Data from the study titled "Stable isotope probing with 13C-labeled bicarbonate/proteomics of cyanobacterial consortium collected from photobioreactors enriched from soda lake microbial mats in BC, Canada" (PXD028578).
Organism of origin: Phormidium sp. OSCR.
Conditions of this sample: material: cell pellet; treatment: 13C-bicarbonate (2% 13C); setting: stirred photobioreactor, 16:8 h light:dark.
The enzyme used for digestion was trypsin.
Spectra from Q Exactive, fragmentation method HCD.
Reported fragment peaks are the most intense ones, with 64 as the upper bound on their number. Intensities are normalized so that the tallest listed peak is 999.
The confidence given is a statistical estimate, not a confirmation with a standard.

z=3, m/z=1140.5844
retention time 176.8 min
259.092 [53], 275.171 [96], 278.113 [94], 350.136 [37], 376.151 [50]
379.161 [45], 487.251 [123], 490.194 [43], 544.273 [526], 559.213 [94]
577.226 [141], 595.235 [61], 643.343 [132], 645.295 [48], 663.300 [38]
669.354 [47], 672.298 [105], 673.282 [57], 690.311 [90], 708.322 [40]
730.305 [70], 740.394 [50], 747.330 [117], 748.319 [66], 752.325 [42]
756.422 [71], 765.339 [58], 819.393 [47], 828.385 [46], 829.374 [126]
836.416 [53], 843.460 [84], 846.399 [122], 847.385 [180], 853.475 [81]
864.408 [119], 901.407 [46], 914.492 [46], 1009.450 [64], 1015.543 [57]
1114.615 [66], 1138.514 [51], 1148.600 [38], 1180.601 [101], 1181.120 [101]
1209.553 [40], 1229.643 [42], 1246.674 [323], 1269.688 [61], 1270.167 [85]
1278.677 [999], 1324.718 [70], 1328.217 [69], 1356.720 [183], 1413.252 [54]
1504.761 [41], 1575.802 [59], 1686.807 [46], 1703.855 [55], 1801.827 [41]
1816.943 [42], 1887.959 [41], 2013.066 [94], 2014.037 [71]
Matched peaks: y3 275.171, internal YN 278.113, b3-H2O 376.151, internal TYN 379.161, y5 487.251, b4-H2O 490.194, y6 544.273, b5-H2O 577.226, b5 595.235, y7 643.343, b6-H2O 690.311, b6 708.322, b7-H2O 747.330, b7-NH3 748.319, y8 756.422, b7 765.339, a8 836.416, y9 843.460, b8-H2O 846.399, b8-NH3 847.385, b8 864.408, y10 914.492, y11 1015.543, y12 1114.615, y24²⁺ 1180.601, y13 1229.643, y26-CH4SO²⁺ 1246.674, y26-H2O²⁺ 1269.688, y26-NH3²⁺ 1270.167, y26²⁺ 1278.677, y28-CH4SO²⁺ 1324.718, y27²⁺ 1328.217, y28²⁺ 1356.720, y29²⁺ 1413.252, y15 1504.761, y16 1575.802, y17-NH3 1686.807, y17 1703.855, y18 1816.943, y19 1887.959
Leading candidate: ETYNSLGVPVGSTVQAIQAM[Oxidation]KDVTASLVGPDAGK (99%)
Monoisotopic mass: 3418.7290 Da; Precursor mass error: +0.7 ppm; Explained intensity: 76%; Bonds covered: 20 of 33; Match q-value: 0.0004; Residues the ladder does not order: E1-S5, P9-V10, G11-Q15, M20-K21, P30-D31, A32-K34